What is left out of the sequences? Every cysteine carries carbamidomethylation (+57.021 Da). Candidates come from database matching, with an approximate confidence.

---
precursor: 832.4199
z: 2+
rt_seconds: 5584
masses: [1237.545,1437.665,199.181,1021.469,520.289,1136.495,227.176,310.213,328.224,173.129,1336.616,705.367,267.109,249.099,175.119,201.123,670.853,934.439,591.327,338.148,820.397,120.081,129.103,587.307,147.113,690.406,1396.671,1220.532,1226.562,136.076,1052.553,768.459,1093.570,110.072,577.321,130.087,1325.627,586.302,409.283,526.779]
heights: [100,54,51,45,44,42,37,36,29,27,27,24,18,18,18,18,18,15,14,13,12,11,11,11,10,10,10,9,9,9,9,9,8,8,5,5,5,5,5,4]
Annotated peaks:
m/z 175.12: y1
m/z 520.29: y4
m/z 591.33: y5
m/z 705.37: y6
m/z 820.40: y7
m/z 934.44: y8
m/z 1021.47: y9
m/z 1136.50: y10
m/z 1237.55: y11
m/z 1336.62: y12
m/z 1437.67: y13
m/z 227.18: b2
m/z 328.22: b3
m/z 310.21: b3-H2O
m/z 409.28: b4-H2O
m/z 1325.63: b13-NH3
m/z 199.18: a2
m/z 173.13: int. TV-CO
m/z 201.12: int. TV
m/z 120.08: imm F
Possible peptides: {"IITVTDSNDNAPTFR": "99%"}
Mods: none; Molecular formula: C71H114N20O26; Error: +2.4 ppm; Share of listed intensity explained: 76%; Bonds covered: 11 of 14; Residues whose order the peaks leave open: P12-F14

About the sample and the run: The sample was prepared from Homo sapiens. The sample: material: stimulated saliva; extract: LysC and trypsin digest; method: nano-LC C18 reversed phase, Q Exactive HF, top12 DDA HCD. Acquired with HCD fragmentation.